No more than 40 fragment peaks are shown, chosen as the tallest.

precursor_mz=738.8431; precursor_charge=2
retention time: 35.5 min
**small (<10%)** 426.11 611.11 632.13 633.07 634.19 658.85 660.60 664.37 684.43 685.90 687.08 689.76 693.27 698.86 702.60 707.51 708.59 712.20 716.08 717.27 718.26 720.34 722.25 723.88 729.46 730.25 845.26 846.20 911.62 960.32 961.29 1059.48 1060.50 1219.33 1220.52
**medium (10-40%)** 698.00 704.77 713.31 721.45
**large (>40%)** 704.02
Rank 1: [Carbamidomethyl]-VTC[Carbamidomethyl]VDPNPNFEK
Match confidence: 40%
Other candidates: another sequence or form [60%]
Precursor neutral mass: 1475.672 Da
Ion assignments:
b5: 632.13
y5: 634.19
y7: 845.26
y8: 960.32
y8 M+1: 961.29
y9: 1059.48
y9 M+1: 1060.50
y10: 1219.33
y10 M+1: 1220.52

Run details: Sample conditions: material: liver. Enzyme: trypsin. Precursor fragmentation: CID. Fragment masses are of low resolution, good to about 0.5 m/z.